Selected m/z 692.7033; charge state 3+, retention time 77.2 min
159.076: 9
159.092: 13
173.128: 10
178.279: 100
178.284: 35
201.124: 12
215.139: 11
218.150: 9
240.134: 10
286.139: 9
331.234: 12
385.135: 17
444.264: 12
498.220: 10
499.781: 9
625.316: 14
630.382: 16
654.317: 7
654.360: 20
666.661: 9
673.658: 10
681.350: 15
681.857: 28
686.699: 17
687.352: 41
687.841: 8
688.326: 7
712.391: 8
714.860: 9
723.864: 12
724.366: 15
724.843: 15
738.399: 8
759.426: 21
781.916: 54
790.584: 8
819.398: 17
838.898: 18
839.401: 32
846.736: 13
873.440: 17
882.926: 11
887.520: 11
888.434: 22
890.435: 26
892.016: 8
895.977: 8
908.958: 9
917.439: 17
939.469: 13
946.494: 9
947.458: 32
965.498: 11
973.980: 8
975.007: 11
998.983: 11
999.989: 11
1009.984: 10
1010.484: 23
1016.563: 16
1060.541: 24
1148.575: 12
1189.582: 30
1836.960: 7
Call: DADRLTFAGIEKEIGELAK, probability 99%
Mods: none
Calculated monoisotopic mass: 2075.0899 Da
Intensity explained: 34%
Cleavages seen: 11 of 18
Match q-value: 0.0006
Protein match: Dihydrolipoyllysine-residue succinyltransferase component of 2-oxoglutarate dehydrogenase complex (odhB, P16263)
Stretches of unproven order: A2-F7, I14-E16
What each peak is:
159.08,a2
201.12,y2-NH3
218.15,y2
331.23,y3
444.26,y8++
499.78,y9-H2O++
630.38,y6
654.32,b6-H2O
654.36,y18+++
686.70,precursor-H2O+++
714.86,b13-H2O++
723.86,b13++
724.37,b13++ isotope
759.43,y7
819.40,b7
873.44,b16++
887.52,y8
890.44,b8
947.46,b9
965.50,b18++
1016.56,y9
1060.54,b10
1189.58,b11

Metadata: The sample was obtained from Bacillus subtilis subsp. subtilis str. 168. Cells crosslinked in suspension with DSSO, lysed; soluble proteome fractionated by protein SEC into pools; tryptic digestion; crosslinked peptides enriched by SCX and separated by peptide SEC; Orbitrap Fusion Lumos or Q Exactive HF LC-MS/MS. Proteolytic enzyme: trypsin. MS instrument: Orbitrap Fusion Lumos.